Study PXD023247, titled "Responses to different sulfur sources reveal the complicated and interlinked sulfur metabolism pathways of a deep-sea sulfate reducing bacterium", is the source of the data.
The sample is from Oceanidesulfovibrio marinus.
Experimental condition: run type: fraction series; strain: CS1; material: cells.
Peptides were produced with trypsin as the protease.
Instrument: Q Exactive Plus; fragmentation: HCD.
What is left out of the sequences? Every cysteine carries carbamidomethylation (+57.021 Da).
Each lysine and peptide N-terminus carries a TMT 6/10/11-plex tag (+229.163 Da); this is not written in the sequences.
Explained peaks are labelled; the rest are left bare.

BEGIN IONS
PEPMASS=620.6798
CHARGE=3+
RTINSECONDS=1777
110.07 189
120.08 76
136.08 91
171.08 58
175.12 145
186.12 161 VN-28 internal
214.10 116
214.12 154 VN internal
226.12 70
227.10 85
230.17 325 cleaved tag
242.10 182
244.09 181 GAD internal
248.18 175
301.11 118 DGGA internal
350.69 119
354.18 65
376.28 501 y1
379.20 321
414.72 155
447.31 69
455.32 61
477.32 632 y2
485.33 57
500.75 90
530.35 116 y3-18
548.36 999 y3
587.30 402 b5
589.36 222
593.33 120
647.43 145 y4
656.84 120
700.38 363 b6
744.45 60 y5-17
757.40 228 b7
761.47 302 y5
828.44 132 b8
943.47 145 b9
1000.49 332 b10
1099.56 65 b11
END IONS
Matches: {"GDGGALGADGVNVATK": "confident"}
Modifications: only the fixed ones | Calculated monoisotopic mass: 1859.0154 Da | Bonds covered: 11 of 15 | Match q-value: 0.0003 | Species: Oceanidesulfovibrio marinus | Specificity: one end was not made by the enzyme | Residues whose order the peaks leave open: G1-A5